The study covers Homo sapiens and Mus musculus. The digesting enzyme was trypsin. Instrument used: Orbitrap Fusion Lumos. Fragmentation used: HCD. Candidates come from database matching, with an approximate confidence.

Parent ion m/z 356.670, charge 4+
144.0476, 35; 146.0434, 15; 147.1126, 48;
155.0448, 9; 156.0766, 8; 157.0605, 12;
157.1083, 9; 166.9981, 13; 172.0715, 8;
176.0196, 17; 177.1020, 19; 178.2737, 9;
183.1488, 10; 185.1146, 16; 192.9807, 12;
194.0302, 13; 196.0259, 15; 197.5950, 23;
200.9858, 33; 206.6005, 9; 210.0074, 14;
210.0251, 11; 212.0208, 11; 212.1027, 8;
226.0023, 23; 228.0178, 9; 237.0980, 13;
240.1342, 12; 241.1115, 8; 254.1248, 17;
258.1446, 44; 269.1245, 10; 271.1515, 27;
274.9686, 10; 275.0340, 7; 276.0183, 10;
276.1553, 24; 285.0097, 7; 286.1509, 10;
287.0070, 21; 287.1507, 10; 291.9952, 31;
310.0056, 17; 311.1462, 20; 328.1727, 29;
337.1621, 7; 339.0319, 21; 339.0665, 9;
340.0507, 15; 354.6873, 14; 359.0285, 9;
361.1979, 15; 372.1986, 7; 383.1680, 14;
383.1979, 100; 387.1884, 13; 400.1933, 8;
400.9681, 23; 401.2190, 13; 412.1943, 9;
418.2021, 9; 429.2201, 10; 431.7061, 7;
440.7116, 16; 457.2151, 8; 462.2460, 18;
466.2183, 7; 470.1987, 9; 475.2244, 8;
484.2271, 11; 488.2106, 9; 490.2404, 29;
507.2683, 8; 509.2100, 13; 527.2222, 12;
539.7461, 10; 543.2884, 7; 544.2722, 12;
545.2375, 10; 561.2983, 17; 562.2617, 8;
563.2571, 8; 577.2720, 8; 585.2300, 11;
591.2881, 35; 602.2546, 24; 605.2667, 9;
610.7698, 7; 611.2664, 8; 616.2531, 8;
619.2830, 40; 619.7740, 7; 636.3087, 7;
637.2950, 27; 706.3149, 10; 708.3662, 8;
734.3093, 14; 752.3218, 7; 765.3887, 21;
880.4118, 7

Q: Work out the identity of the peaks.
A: 147.1126 = y1+, 155.0448 = b2-NH3+, 156.0766 = b3-NH3++, 172.0715 = b2+, 258.1446 = y2-H2O+, 276.1553 = y2+, 311.1462 = b3-NH3+, 328.1727 = b3+, 354.6873 = y5++, 361.1979 = internal GFR, 383.1979 = y6++, 387.1884 = y3-H2O+, 400.1933 = internal NRE, 418.2021 = y10+++, 429.2201 = a4+, 431.7061 = y7-H2O++, 440.7116 = y7++, 457.2151 = b4+, 475.2244 = y8-H2O++, 484.2271 = y8++, 488.2106 = internal RESD, 490.2404 = internal GFRE, 527.2222 = b5-NH3+, 539.7461 = y9-H2O++, 543.2884 = y4-H2O+, 544.2722 = y4-NH3+, 561.2983 = y4+, 562.2617 = internal FREE, 708.3662 = y5+, 765.3887 = y6+, 880.4118 = y7+

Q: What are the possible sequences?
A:
1. GNRESDGFREEK, 0.99

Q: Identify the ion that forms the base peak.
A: m/z 383.1979 is y6++: the last 6 residues (GFREEK), charge 2+.

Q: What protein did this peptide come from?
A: Bcl-2-associated transcription factor 1 (BCLAF1, Q9NYF8, Homo sapiens), residues 446 to 457 (not unique: other genes encoding it, 1).